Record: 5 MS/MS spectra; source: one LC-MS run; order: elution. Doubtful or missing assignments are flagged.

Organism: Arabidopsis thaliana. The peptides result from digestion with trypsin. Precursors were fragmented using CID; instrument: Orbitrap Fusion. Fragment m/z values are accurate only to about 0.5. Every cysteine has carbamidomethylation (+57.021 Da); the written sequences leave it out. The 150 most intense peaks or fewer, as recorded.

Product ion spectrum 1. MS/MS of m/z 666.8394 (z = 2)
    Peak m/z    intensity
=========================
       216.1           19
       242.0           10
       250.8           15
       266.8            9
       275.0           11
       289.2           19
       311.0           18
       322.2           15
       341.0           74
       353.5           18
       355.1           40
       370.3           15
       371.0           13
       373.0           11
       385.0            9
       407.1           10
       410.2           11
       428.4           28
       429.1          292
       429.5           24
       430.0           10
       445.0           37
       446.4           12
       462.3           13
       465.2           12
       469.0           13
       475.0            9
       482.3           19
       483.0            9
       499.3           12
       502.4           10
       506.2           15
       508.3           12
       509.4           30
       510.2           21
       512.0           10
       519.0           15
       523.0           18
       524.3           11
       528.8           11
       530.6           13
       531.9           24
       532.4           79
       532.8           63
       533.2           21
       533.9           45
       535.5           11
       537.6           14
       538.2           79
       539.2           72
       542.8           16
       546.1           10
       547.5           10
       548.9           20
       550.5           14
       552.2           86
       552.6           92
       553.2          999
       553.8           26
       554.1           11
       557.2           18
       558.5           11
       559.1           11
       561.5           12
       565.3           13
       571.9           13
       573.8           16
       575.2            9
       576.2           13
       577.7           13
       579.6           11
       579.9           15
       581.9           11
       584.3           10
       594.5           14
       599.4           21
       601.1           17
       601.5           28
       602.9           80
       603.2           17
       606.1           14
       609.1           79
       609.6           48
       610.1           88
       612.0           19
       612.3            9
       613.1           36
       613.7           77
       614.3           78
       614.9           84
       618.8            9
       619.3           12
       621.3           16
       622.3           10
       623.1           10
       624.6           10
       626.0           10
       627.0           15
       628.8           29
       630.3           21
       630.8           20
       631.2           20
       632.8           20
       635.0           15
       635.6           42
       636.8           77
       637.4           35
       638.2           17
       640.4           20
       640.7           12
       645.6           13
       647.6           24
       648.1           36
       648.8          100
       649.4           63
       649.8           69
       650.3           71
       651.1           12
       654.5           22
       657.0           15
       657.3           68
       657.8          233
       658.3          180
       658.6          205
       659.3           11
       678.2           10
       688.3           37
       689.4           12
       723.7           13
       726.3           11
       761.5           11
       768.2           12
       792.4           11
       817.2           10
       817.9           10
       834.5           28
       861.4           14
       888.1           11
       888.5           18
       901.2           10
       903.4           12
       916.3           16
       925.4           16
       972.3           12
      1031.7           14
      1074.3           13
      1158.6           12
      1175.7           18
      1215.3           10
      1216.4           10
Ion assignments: 834.5 y6 | 602.9 y9++ +LQE | 688.3 y5-NH3 | 610.1 b5-H2O | 657.8 p-H2O++ | 689.4 y5-NH3 isotope
Peptide call: KLQEEMERNR
Confidence: leaning, 70%
Next best: something else, doubtful, 30%
Neutral mass: 1331.664 Da

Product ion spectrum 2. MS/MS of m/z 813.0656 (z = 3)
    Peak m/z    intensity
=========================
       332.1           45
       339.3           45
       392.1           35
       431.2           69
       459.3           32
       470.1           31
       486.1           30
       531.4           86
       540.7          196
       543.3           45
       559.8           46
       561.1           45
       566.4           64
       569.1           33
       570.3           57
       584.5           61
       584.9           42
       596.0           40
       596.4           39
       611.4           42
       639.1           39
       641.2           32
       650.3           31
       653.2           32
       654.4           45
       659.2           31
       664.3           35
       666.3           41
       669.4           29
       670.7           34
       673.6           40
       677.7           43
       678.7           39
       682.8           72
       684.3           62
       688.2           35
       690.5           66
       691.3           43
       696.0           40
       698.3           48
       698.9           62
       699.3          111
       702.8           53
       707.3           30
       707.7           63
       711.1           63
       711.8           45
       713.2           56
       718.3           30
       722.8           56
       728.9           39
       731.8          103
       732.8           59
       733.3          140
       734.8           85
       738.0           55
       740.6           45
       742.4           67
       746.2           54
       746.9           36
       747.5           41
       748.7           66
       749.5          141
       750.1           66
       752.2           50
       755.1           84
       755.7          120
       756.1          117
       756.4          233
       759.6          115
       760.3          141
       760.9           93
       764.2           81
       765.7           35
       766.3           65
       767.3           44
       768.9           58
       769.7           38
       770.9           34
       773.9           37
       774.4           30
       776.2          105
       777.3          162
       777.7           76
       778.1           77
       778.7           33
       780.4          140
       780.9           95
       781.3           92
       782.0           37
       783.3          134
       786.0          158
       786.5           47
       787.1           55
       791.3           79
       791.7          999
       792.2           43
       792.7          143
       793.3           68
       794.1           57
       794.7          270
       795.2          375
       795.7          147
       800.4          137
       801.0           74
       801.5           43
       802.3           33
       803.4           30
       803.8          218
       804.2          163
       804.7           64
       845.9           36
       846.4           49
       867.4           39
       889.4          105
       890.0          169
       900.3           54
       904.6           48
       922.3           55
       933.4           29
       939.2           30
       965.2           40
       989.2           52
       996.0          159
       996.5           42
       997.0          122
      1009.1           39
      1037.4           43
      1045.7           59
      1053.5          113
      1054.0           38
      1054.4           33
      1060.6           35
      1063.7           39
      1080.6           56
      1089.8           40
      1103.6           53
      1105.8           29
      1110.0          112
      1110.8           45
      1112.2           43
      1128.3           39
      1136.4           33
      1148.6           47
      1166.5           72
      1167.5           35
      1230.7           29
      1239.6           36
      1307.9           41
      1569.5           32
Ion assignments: 531.4 y4 | 1080.6 y9 | 540.7 y9++ | 733.3 y12++ +KQQ | 889.4 y15++ +SPE | 996.0 y17++ +NV | 1053.5 y18++ +D | 1110.0 y19++ +I | 764.2 y20+++ +A | 332.1 b3 +M(+15.99)AI | 747.5 b7 | 755.1 b20+++
Peptide call: M(+15.99)AIDNVSPEKQQPDTHVVQER
Confidence: fairly confident, 90%
Error: +1.9 ppm; Neutral mass: 2436.175 Da; Order not shown by the fragments: N5-V6, P8-E9, K10-Q12, P13-V17, V18-E20

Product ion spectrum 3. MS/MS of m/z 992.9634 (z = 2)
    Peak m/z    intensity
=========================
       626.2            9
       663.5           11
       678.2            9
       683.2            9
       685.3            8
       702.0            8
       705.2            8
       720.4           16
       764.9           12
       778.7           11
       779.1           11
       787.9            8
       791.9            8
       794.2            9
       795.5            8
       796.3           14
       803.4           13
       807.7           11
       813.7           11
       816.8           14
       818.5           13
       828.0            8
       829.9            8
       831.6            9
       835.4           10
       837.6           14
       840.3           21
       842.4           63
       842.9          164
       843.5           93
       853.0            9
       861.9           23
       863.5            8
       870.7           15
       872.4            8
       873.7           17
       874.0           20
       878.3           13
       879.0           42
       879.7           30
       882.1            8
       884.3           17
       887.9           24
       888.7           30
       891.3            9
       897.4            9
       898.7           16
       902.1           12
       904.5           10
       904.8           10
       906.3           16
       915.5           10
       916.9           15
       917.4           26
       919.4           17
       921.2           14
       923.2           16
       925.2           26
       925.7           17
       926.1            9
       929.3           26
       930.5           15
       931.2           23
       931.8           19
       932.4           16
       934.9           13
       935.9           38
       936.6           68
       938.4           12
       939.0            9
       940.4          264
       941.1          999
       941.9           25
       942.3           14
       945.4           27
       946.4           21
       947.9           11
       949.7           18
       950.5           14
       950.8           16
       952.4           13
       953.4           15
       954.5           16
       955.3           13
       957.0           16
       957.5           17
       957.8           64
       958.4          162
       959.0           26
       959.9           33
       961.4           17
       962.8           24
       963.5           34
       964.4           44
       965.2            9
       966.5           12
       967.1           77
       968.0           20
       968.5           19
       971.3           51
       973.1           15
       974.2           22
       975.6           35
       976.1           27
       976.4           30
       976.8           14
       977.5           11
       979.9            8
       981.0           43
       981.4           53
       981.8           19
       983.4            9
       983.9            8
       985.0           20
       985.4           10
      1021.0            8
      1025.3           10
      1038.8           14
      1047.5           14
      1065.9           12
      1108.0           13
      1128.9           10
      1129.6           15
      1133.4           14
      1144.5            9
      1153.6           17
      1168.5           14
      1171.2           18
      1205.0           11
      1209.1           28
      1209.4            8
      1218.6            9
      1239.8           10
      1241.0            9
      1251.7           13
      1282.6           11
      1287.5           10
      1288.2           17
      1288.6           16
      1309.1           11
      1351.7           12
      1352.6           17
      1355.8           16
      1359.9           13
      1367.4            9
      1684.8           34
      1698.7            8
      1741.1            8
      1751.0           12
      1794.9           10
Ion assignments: nothing assigned
Peptide call: unknown
Neutral mass: 1983.912 Da

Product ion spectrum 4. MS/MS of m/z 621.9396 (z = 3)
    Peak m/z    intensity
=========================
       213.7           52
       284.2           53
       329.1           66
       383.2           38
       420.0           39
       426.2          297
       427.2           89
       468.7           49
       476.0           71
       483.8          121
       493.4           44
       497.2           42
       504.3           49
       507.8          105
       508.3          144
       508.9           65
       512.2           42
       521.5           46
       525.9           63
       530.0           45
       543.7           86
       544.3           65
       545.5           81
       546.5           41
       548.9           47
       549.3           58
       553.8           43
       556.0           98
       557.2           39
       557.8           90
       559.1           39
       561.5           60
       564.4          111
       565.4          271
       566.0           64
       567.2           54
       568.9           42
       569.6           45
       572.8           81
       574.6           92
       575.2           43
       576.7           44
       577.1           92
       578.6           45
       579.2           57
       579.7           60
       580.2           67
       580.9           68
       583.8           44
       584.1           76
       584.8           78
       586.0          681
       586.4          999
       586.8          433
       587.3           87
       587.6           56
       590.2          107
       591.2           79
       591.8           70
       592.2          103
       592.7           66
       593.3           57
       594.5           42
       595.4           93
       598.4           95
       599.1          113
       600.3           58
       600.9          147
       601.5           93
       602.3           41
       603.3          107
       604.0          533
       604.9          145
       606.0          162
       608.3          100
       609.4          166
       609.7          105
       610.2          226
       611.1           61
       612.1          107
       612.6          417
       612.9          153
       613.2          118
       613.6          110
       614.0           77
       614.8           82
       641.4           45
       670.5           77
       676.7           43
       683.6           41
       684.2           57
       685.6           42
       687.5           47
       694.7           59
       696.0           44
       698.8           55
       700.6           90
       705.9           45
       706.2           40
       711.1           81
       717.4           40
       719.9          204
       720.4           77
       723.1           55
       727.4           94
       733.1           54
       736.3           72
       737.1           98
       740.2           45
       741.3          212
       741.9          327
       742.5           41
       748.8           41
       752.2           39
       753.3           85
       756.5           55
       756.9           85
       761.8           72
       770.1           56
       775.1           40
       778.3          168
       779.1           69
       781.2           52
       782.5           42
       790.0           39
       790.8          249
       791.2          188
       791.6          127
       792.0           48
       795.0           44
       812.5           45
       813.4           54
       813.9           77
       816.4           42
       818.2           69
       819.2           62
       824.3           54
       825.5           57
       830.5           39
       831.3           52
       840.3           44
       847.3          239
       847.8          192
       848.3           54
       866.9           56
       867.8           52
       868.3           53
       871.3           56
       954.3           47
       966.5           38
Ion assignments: 329.1 y3 +GPR | 426.2 y4 +P | 497.2 y5 +A | 612.6 y6 +D | 727.4 y7 +D | 543.7 y10++ +DDE | 592.2 b5 | 778.3 b6 +W | 719.9 b12++
Peptide call: TLETFWDDEDDAPGPR
Confidence: fairly confident, 90%
Error: +0.6 ppm; Neutral mass: 1862.797 Da; Order not shown by the fragments: T1-F5, D7-E9, G14-R16

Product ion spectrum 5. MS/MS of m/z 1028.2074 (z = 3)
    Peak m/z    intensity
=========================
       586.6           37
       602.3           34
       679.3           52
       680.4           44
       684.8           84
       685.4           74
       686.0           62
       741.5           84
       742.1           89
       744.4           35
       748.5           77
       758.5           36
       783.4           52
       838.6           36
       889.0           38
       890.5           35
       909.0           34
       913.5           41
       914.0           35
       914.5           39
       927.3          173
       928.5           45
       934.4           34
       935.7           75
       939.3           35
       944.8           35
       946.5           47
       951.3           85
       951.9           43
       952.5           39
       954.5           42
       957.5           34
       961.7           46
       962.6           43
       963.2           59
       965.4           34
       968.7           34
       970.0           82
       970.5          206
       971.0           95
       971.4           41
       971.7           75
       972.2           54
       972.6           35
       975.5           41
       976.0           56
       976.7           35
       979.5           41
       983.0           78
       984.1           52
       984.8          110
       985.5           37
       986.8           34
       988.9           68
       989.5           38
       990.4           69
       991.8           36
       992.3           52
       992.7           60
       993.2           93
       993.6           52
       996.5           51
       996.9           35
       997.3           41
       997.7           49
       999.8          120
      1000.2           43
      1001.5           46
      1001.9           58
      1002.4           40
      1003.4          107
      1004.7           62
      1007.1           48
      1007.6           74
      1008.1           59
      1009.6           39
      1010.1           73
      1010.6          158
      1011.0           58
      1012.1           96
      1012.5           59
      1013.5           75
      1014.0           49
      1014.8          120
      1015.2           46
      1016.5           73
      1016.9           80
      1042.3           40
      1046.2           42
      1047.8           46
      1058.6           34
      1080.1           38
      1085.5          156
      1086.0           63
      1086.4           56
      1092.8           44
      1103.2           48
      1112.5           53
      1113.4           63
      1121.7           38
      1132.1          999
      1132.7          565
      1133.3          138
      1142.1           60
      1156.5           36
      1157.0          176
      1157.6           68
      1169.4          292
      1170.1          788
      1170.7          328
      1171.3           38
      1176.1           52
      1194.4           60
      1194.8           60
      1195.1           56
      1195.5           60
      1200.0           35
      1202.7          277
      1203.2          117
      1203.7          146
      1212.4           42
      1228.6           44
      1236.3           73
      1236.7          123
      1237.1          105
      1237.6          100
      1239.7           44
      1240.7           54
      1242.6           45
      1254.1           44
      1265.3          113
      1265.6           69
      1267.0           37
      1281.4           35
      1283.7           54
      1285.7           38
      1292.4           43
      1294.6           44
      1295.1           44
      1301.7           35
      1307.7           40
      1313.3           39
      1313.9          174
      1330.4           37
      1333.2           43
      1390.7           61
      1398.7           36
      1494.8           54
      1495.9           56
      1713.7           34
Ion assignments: nothing assigned
Peptide call: unidentified
Neutral mass: 3081.600 Da